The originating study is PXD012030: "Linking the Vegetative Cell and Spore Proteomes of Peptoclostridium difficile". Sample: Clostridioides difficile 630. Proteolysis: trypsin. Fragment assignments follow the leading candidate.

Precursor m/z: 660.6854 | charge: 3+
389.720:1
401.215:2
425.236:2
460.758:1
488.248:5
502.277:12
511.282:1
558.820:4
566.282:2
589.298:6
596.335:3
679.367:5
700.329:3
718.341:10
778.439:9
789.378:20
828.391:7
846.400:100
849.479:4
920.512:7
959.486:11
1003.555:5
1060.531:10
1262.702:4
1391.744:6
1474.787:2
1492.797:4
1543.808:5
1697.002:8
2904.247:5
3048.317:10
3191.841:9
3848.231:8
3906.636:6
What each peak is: {"401.22": "y3 +PER", "488.25": "y4 +S", "589.30": "y5 +T", "718.34": "y6 +E", "789.38": "y7 +A", "846.40": "y8 +G", "959.49": "y9 +L", "1060.53": "y10 +T", "566.28": "b5", "679.37": "b6 +L", "778.44": "b7 +V", "389.72": "b7 2+", "849.48": "b8 +A", "425.24": "b8 2+", "920.51": "b9 +A", "460.76": "b9 2+", "511.28": "b10 2+ +T", "596.34": "b12 2+ +LG", "1262.70": "b13 +A", "1391.74": "b14 +E", "1492.80": "b15 +T", "700.33": "y6-H2O", "828.39": "y8-H2O", "1003.56": "b10-H2O", "502.28": "b10-H2O 2+", "558.82": "b11-H2O 2+", "1474.79": "b15-H2O"}
Candidates, best first:
* RGNTHLVAATLGAETSPER: secure, 99%
Modified residues: none | Calculated mass: 1979.0185 Da | Precursor mass error: +8.0 ppm | Bonds covered: 12 of 18 | Species: Clostridioides difficile | Neutral mass: 1979.034 Da